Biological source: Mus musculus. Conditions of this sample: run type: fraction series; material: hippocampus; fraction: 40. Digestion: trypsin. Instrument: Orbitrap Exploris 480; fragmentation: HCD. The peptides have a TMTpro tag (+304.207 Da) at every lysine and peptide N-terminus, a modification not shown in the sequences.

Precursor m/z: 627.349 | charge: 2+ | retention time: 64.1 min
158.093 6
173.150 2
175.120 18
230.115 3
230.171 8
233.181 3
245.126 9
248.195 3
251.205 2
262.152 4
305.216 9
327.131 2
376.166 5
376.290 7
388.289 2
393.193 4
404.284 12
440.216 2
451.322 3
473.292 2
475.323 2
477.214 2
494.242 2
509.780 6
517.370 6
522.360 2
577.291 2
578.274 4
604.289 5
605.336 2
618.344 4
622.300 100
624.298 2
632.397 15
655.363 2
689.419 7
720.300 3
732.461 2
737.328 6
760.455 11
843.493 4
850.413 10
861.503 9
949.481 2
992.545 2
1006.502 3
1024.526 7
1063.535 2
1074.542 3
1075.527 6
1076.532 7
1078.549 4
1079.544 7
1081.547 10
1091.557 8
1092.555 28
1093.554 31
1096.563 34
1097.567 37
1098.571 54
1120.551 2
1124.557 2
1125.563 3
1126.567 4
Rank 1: VIDGATMSR
Chance of being right: 99%
PTMs: only the fixed ones; Measured neutral mass: 1252.683 Da
Explained peaks: 158.093 y(1)-NH3; 175.120 y(1); 230.115 int. GAT; 245.126 y(2)-NH3; 262.152 y(2); 305.216 tag ion; 376.166 y(3)-NH3; 376.290 a(1); 393.193 y(3); 404.284 b(1); 477.214 y(4)-NH3; 494.242 y(4); 517.370 b(2); 604.289 y(6)-H2O; 618.344 parent-H2O++; 622.300 y(6); 632.397 b(3); 689.419 b(4); 720.300 y(7)-NH3; 732.461 a(5); 737.328 y(7); 760.455 b(5); 843.493 b(6)-H2O; 850.413 y(8); 861.503 b(6); 992.545 b(7)